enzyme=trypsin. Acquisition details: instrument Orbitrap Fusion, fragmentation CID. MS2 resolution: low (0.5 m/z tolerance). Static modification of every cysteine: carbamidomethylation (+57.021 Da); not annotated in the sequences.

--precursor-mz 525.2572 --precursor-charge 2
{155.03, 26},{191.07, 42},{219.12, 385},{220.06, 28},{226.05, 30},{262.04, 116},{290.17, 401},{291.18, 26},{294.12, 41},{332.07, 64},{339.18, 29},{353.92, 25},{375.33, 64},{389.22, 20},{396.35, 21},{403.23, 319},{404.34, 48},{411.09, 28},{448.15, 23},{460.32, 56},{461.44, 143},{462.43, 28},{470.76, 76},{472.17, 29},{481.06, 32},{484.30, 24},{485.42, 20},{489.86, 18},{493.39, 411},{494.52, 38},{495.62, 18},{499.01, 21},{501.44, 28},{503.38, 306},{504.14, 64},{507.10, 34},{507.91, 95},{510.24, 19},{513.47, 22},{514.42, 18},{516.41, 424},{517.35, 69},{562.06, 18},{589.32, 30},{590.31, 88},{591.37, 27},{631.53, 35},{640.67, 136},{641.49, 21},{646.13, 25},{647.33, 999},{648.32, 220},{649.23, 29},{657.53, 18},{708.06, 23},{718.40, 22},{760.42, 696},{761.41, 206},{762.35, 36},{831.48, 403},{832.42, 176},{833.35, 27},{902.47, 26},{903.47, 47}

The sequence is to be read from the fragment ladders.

The precursor appears at m/z 525.2572 with charge 2+; its neutral mass is 1048.500 Da.

For the y series, read from the C-terminus and start from water plus a proton (19.018):
y? 461.44: +442.42 = a gap, left open
y? 590.31: +128.87 = E
y? 647.33: +57.02 = G
y? 760.42: +113.09 = L/I
y? 831.48: +71.06 = A
y? 902.47: +70.99 = A
Mass difference, last y ion to MH+: 147.04 = perhaps F, or M(+15.99)

The b series goes from the N-terminus, and its starting value is a proton (1.007):
b2 219.12: +218.11 = a mass that would fit A + F, or A + M(+15.99), or M + S
b3 290.17: +71.05 = A
b4 403.23: +113.06 = L/I
b5 460.32: +57.09 = G
b6 589.32: +129.00 = E
b7 718.40: +129.08 = E
b8 832.42: +114.02 = N
b9 903.47: +71.05 = A
Interval from the last b ion to the full peptide (MH+ less H2O): 128.03 = K/Q

Partial sequence: {147.04}AALGEENA(K/Q). L = Leu or Ile.

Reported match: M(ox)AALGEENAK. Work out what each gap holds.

147.04 = M(ox) (calculated 147.035)
Calculated mass 1048.486 Da; observed 1048.500 Da.

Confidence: 0.99
Annotated peaks: y6 (647.33), y7 (760.42), p-H2O++ (516.41), y8 (831.48), b3 (290.17), b2 (219.12), b4 (403.23), y6 iso1 (648.32), y7 iso1 (761.41), b8 (832.42), y4 (461.44), a3 (262.04), y5 (590.31), a4 (375.33), b5 (460.32), b4 iso1 (404.34), b9 (903.47), a2 (191.07), b6 (589.32), y4 iso1 (462.43), y5 iso1 (591.37), b8 iso1 (833.35), y9 (902.47), b7 (718.40)